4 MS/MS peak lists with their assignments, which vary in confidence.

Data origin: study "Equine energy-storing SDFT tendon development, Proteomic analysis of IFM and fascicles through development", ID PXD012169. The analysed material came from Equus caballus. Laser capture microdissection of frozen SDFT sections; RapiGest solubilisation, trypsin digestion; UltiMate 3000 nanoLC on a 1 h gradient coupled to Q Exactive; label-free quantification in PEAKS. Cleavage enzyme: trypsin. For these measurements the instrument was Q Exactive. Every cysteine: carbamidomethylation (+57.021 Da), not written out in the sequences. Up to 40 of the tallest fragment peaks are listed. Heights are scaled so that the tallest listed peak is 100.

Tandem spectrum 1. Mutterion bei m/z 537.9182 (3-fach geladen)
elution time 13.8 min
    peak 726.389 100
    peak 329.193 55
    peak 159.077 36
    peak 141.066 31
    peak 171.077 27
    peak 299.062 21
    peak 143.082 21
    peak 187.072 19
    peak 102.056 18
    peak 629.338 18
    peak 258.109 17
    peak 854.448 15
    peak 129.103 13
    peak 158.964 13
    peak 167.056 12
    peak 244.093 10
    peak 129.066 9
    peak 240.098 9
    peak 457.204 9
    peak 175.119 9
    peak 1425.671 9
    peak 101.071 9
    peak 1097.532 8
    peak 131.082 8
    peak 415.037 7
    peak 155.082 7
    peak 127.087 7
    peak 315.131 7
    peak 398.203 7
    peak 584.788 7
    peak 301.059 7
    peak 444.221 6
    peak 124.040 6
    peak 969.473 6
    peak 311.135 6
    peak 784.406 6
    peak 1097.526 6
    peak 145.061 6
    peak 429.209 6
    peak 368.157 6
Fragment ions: y1 = 175.119, y3 = 329.193, y4 = 444.221, y6 = 629.338, y7 = 726.389, y9 = 854.448, y10 = 969.473, y12 = 1097.532, y13++ = 584.788, y16 = 1425.671, b2 = 187.072, a2 = 159.077, internal-AG-CO = 101.071, internal-PG-CO = 127.087, internal-AG = 129.066, internal-P(+15.99)G-CO = 143.082, internal-GS = 145.061, internal-PG = 155.082, internal-P(+15.99)G = 171.077, internal-P(+15.99)GS-H2O = 240.098, internal-GAD = 244.093, internal-P(+15.99)GS = 258.109, internal-AGAD = 315.131, internal-PGKD = 398.203, internal-P(+15.99)GSAGA = 457.204, E immonium = 102.056
Proposed peptides: {"GEP(+15.99)GSAGADGAPGKDGPR": "fair"}

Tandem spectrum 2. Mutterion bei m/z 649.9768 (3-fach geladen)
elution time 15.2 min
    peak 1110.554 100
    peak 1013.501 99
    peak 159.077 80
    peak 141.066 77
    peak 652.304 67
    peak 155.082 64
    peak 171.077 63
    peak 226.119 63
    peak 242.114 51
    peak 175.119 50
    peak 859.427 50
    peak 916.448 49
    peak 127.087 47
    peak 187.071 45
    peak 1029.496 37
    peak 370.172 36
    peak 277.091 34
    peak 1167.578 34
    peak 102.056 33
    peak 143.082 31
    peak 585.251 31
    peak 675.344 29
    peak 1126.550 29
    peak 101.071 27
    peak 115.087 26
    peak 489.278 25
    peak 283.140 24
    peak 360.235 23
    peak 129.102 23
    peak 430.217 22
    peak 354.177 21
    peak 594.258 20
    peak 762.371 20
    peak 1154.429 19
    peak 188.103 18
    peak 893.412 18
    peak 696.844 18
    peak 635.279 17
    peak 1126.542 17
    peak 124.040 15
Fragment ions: y1 = 175.119, y3 = 360.235, y4 = 489.278, y6 = 675.344, y7 = 762.371, y8 = 859.427, y8++ = 430.217, y9 = 916.448, y10 = 1013.501, y11 = 1110.554, y12 = 1167.578, y14++ = 696.844, b2 = 187.071, b8-H2O = 635.279, a2 = 159.077, internal-AA-CO = 115.087, internal-GP-CO = 127.087, internal-AA = 143.082, internal-GP = 155.082, internal-P(+15.99)G = 171.077, internal-PQ = 226.119, internal-P(+15.99)GA = 242.114, internal-GPQ = 283.140, internal-AGPQ = 354.177, internal-P(+15.99)GAAG = 370.172, Q immonium = 101.071, E immonium = 102.056
Proposed peptides: {"GEP(+15.99)GAAGPQGPPGPSGEEGKR": "fair"}

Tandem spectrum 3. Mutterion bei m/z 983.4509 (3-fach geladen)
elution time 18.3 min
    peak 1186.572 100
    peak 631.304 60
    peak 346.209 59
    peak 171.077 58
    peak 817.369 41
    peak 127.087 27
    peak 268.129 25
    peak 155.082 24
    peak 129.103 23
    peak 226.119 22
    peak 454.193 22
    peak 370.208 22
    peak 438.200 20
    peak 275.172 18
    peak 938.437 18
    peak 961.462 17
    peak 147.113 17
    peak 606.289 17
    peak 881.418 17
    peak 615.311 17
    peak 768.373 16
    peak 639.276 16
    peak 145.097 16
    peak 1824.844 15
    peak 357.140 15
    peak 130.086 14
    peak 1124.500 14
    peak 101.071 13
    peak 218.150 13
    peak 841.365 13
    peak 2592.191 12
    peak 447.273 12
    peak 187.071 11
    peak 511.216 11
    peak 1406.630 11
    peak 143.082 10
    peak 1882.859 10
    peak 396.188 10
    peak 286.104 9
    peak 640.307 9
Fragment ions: y1 = 147.113, y2 = 218.150, y3 = 275.172, y4 = 346.209, y7 = 631.304, y9 = 817.369, y13 = 1186.572, y20 = 1824.844, y29 = 2592.191, b2 = 187.071, b4 = 357.140, b5 = 454.193, b13 = 1124.500, y1-H2O = 129.103, y1-NH3 = 130.086, internal-GP-CO = 127.087, internal-P(+15.99)G-CO = 143.082, internal-GP = 155.082, internal-P(+15.99)G = 171.077, internal-GPA = 226.119, internal-P(+15.99)GP = 268.129, internal-P(+15.99)GD = 286.104, internal-P(+15.99)GAK = 370.208, internal-P(+15.99)GPAG = 396.188, internal-P(+15.99)GPP(+15.99)G = 438.200, internal-PP(+15.99)GADG = 511.216, Q immonium = 101.071
Proposed peptides: {"GEP(+15.99)GPP(+15.99)GPAGFAGPP(+15.99)GADGQP(+15.99)GAKGEP(+15.99)GDAGAK": "speculative"}

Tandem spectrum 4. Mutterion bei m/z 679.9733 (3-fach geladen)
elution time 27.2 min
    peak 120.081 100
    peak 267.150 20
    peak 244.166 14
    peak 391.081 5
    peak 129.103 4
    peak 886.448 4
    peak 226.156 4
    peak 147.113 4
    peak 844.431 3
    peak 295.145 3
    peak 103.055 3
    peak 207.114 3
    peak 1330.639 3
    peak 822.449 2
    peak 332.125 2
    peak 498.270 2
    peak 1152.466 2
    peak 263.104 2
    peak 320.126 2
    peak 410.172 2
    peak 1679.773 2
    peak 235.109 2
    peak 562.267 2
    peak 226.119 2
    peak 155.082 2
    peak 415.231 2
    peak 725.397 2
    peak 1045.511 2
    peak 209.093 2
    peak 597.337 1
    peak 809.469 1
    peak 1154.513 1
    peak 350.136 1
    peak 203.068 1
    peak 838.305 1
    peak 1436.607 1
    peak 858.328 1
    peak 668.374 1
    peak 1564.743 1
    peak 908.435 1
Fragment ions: y1 = 147.113, y2 = 244.166, y4 = 415.231, y5 = 562.267, y9 = 886.448, b2 = 295.145, b3 = 410.172, b7 = 838.305, b10 = 1152.466, y1-H2O = 129.103, y2-H2O = 226.156, y5-CH4SO = 498.270, y6-CH4SO = 597.337, y7-CH4SO = 668.374, y8-CH4SO = 725.397, y9-CH4SO = 822.449, y14-CH4SO = 1330.639, y16-CH4SO = 1564.743, y17-CH4SO = 1679.773, a2 = 267.150, internal-PG = 155.082, internal-DS = 203.068, internal-SF-CO = 207.114, internal-PGA = 226.119, internal-SF = 235.109, internal-FD = 263.104, internal-FDS-H2O = 332.125, internal-FDS = 350.136, F immonium = 120.081
Proposed peptides: {"FFDSFGDLSNPGAVM(+15.99)GNPK, carrying a sodium ion in place of a proton (+21.982 Da) at an undetermined site": "speculative", "FFDSFGDLSNP(+15.99)GAVMGNPK with a sodium ion in place of a proton (+21.982 Da) (unlocalised)": "speculative"}
Same sequence; the site is what is uncertain.